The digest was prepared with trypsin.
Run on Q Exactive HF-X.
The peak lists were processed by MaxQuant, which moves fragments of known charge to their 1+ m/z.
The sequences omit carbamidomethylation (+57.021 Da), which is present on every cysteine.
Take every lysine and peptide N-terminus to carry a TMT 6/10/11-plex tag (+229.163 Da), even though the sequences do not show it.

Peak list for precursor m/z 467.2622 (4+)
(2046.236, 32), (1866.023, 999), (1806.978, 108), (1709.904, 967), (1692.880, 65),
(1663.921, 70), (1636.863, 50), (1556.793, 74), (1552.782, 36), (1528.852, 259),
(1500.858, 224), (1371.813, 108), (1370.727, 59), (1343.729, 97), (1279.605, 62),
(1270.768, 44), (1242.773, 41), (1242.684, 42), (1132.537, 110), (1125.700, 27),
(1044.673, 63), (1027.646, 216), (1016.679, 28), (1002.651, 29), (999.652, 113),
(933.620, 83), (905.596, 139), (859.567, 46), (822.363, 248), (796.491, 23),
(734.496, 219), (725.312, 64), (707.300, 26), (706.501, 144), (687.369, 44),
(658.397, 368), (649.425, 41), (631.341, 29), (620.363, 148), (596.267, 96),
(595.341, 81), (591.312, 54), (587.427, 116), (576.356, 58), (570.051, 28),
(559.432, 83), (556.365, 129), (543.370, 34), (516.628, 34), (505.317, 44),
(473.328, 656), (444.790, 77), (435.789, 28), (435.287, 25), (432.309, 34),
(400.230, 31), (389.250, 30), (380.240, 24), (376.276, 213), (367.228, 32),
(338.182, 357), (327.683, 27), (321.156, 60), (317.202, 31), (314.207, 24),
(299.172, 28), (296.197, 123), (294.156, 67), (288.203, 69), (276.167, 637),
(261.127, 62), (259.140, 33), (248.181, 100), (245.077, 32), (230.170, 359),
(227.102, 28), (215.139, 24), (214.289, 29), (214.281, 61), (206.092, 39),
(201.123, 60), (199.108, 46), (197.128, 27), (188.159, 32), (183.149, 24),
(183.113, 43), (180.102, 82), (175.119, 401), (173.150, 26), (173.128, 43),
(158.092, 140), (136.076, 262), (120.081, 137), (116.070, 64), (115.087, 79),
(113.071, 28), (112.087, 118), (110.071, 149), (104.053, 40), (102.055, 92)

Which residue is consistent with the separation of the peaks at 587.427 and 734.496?
The gap equals 147.069 and corresponds to phenylalanine (F), which has a residue mass of 147.068.

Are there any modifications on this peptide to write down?
No modifications to list.

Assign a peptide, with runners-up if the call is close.
KFPGRPEEEYR, 0.99

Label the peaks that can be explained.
{"102.055": "immonium E", "112.087": "immonium R-17", "120.081": "immonium F", "136.076": "immonium Y", "158.092": "y1-17", "175.119": "y1", "230.170": "intact tag", "321.156": "y2-17", "338.182": "y2", "444.790": "b4^2", "559.432": "a1", "587.427": "b1", "596.267": "y4", "706.501": "a2", "707.300": "y5-18", "725.312": "y5", "734.496": "b2", "822.363": "y6", "1016.679": "a5", "1027.646": "b5-17", "1044.673": "b5", "1132.537": "y9", "1242.773": "a7", "1270.768": "b7", "1279.605": "y10", "1500.858": "a9", "1528.852": "b9", "1866.023": "p"}

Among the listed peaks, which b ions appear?
b1, b2, b4, b5, b7 and b9.

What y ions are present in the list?
y1, y2, y4, y5, y6, y9 and y10.

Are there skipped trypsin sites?
It contains 1, located after K1.

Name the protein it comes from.
ATP-binding cassette sub-family F member 3 (ABCF3, Q9NUQ8), residues 581 to 591.